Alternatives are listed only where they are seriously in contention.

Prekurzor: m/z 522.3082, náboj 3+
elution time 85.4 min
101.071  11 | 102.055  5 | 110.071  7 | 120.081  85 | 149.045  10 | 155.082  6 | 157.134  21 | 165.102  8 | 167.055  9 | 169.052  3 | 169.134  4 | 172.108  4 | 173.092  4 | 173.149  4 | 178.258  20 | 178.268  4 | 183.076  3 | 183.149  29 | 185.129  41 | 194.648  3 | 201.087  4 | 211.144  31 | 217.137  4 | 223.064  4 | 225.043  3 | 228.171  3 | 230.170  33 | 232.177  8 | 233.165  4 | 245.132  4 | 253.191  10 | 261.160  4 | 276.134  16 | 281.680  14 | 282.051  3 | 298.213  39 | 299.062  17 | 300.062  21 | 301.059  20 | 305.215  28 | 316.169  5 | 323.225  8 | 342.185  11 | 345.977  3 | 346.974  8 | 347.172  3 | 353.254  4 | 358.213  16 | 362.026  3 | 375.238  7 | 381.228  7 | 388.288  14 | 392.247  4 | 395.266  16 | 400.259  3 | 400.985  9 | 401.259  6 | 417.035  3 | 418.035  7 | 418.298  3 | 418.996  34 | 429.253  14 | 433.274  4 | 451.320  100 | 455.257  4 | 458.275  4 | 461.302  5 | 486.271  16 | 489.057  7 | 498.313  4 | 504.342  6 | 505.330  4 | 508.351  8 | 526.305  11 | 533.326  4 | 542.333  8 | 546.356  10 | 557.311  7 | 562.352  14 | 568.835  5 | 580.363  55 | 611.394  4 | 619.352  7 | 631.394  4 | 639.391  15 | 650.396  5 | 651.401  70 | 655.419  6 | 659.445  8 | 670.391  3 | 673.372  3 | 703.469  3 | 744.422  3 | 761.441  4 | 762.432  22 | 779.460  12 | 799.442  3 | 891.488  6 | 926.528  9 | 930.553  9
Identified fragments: 451.320 -> y(1); 120.081 -> immonium F; 651.401 -> y(3); 580.363 -> y(2); 185.129 -> b(2); 298.213 -> b(3); 211.144 -> int. PL; 183.149 -> int. PL-28; 305.215 -> whole tag; 762.432 -> y(4)-17; 157.134 -> a(2); 358.213 -> int. PLF; 276.134 -> int. FQ; 486.271 -> int. PLFQ; 639.391 -> b(6); 429.253 -> b(4); 562.352 -> y(2)-18; 281.680 -> y(2)-18^2; 779.460 -> y(4); 101.071 -> immonium Q; 342.185 -> int. LMP; 526.305 -> b(5); 926.528 -> y(5); 381.228 -> y(4)-18^2; 557.311 -> int. PLFQA; 401.259 -> a(4); 102.055 -> immonium E; 316.169 -> int. ALM; 568.835 -> y(7)^2; 217.137 -> int. LM-28; 761.441 -> y(4)-18; 173.092 -> int. AE-28; 261.160 -> int. LF; 611.394 -> a(6); 201.087 -> int. AE; 455.257 -> y(5)-17^2; 245.132 -> int. LM; 233.165 -> int. LF-28; 498.313 -> a(5); 183.076 -> int. AE-18; 347.172 -> int. FQA
Sequence: IALMPLFQAEK(+304.21)
Match probability: 99%
Close rivals: none close
Modifications: a TMTpro tag on K11
Molecular formula: C67[13C]7H122N14[15N]2O18S
Calculated monoisotopic mass: 1563.9019 Da
Precursor mass error: +0.5 ppm
Bonds covered: 9 of 10
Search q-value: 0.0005
From protein: NADH dehydrogenase [ubiquinone] 1 alpha subcomplex subunit 13 (Ndufa13, Q9ERS2)
Position in protein: 69-79
Protein's organism: Mus musculus

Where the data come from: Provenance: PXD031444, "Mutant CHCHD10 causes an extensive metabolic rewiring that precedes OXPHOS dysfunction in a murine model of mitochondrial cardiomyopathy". The sample was prepared from Mus musculus. Experimental condition: material: heart. Proteolysis was carried out with trypsin. Spectra from Orbitrap Fusion Lumos, fragmentation method HCD.